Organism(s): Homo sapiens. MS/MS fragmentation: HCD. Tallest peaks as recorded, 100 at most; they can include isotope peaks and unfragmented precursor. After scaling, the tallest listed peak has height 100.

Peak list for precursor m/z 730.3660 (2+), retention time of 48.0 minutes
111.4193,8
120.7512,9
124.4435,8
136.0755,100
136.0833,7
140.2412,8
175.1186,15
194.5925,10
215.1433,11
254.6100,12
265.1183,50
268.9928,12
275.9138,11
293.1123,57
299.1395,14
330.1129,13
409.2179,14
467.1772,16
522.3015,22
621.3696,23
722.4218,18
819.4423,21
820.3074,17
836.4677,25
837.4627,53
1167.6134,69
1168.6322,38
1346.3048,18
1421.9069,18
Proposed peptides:
* YESMLNTVLYAR, 0.99
PTMs: none | Calculated monoisotopic mass: 1458.7177 Da | Explained intensity: 56% | Source protein: Protein arginine N-methyltransferase 1 (PRMT1, Q99873) | Neutral mass: 1458.717 Da | Residues the ladder does not order: Y1-E2, S3-L5, Y10-A11
Identified fragments: 175.1186 (y1+ +R), 409.2179 (y3+ +YA), 522.3015 (y4+ +L), 621.3696 (y5+ +V), 722.4218 (y6+ +T), 836.4677 (y7+ +N), 1167.6134 (y10+ +SML), 293.1123 (b2+ +YE), 265.1183 (a2+), 136.0755 (imm Y)